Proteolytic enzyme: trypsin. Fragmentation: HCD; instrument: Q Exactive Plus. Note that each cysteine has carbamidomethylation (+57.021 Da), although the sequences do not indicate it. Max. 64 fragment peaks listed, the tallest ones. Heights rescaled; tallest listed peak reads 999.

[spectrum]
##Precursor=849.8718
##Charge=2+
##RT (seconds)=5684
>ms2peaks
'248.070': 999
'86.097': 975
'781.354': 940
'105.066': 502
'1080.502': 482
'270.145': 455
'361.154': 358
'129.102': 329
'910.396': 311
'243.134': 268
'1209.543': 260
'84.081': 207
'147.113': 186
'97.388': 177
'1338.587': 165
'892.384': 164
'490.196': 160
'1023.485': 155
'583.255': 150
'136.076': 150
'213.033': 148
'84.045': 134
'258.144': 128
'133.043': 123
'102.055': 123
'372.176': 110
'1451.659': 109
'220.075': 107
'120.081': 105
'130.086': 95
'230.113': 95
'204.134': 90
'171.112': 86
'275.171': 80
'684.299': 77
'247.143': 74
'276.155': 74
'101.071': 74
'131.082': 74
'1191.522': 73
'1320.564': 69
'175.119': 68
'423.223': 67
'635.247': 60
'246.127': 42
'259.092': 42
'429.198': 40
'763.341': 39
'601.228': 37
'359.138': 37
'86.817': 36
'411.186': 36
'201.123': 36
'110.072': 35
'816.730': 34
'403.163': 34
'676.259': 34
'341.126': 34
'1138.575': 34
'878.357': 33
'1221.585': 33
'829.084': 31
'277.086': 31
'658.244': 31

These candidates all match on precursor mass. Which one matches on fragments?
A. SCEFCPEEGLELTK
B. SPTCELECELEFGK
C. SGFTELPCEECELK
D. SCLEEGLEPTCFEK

SCLEEGLEPTCFEK, labeled D.

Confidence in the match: 0.99
Annotation:
imm(E-18) 84.05
imm(K-17) 84.08
imm(L/I) 86.10
imm(E) 102.06
imm(F) 120.08
y1-18 129.10
y1-17 130.09
imm(C(cam)) 133.04
y1 147.11
int(GL) 171.11
a2 220.08
int(LE) 243.13
b2 248.07
y2-18 258.14
int(EE) 259.09
y2 276.16
int(PTC-18) 341.13
int(PTC) 359.14
b3 361.15
int(LEE) 372.18
int(CLE) 403.16
y3 423.22
int(LEEG) 429.20
b4 490.20
y4 583.26
b5-18 601.23
int(PTCFE) 635.25
b6-18 658.24
b6 676.26
y5 684.30
y6-18 763.34
y6 781.35
y7-18 892.38
y7 910.40
y8 1023.49
y9 1080.50
y10 1209.54
y11 1338.59
y12 1451.66